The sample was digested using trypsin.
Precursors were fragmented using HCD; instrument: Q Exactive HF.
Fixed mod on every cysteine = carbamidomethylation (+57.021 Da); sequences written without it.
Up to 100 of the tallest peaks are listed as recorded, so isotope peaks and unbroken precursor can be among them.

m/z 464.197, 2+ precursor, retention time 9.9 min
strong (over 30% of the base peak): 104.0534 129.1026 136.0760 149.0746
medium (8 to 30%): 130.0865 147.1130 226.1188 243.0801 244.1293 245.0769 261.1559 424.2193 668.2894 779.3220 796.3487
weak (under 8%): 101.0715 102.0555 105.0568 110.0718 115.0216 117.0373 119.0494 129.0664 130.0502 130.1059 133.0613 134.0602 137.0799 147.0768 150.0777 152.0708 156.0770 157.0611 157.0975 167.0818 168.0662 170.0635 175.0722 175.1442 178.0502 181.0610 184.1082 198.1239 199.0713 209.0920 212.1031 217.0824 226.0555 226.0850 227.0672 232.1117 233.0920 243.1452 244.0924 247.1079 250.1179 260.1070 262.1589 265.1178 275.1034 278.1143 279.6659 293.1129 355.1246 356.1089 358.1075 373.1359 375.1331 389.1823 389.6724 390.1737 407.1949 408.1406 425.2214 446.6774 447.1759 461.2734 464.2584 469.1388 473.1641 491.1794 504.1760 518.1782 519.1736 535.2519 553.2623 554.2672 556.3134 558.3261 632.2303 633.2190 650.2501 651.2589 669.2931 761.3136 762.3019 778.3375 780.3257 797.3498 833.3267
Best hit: MQDEYNK - 99%
Mods: none; Chemical formula: C38H58N10O15S; Calculated mass: 926.3804 Da; Explained intensity: 77%; Bonds covered: 6 of 6; Cleavage: one end was not made by the enzyme
Marked peaks:
101.0715  Imm-Q
102.0555  Imm-E
104.0534  Imm-M
105.0568  Imm-M M+1
129.1026  y1-H2O
130.0865  y1-NH3
130.1059  y1-H2O M+1
136.0760  Imm-Y
137.0799  Imm-Y M+1
147.1130  y1
217.0824  internal DE-CO
227.0672  internal DE-H2O
232.1117  a2
243.0801  b2-NH3
243.1452  y2-H2O
244.0924  internal QD
244.1293  y2-NH3
245.0769  internal DE
250.1179  internal YN-CO
260.1070  b2
261.1559  y2
262.1589  y2 M+1
265.1178  internal EY-CO
275.1034  internal EY-H2O
278.1143  internal YN
293.1129  internal EY
355.1246  internal QDE-H2O
358.1075  b3-NH3
373.1359  internal QDE
375.1331  b3
389.6724  y6-H2O^2
390.1737  y6-H2O^2 M+1
407.1949  y3-NH3
408.1406  internal DEY
424.2193  y3
425.2214  y3 M+1
504.1760  b4
535.2519  y4-H2O
553.2623  y4
554.2672  y4 M+1
651.2589  y5-NH3
668.2894  y5
669.2931  y5 M+1
778.3375  y6-H2O
779.3220  y6-NH3
780.3257  y6-NH3 M+1
796.3487  y6
797.3498  y6 M+1